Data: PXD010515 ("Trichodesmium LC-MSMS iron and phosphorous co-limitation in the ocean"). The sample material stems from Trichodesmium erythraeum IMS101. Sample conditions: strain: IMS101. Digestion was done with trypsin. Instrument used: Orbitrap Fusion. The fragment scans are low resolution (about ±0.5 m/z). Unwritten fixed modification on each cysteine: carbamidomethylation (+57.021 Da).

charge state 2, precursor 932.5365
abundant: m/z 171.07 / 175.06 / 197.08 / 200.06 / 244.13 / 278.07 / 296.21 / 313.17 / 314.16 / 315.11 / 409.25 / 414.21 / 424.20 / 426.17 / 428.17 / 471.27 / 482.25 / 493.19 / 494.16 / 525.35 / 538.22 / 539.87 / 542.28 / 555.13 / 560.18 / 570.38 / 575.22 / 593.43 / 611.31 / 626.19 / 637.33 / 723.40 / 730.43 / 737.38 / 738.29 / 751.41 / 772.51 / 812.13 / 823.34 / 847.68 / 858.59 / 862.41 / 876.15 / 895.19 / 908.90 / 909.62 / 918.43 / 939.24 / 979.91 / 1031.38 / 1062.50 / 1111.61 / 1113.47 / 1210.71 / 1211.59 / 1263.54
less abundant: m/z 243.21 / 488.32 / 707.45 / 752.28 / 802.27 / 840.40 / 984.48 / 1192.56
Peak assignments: 244.13 = y(2), 313.17 = b(3), 471.27 = y(4), 555.13 = b(5), 570.38 = y(5), 637.33 = b(6)-NH3, 812.13 = y(15)++, 1111.61 = y(10), 1210.71 = y(11), 1211.59 = y(11) isotope
Top hit: QLAQNVVQNTVVVNLPK
Estimated confidence: confident
PTMs: none; Share of listed intensity explained: 21%; Bond coverage: 8 of 16; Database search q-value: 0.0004; Taxon: Trichodesmium erythraeum; Measured neutral mass: 1863.058 Da; Residues whose order the peaks leave open: Q1-L2, Q4-N5, Q8-V12, N14-L15, P16-K17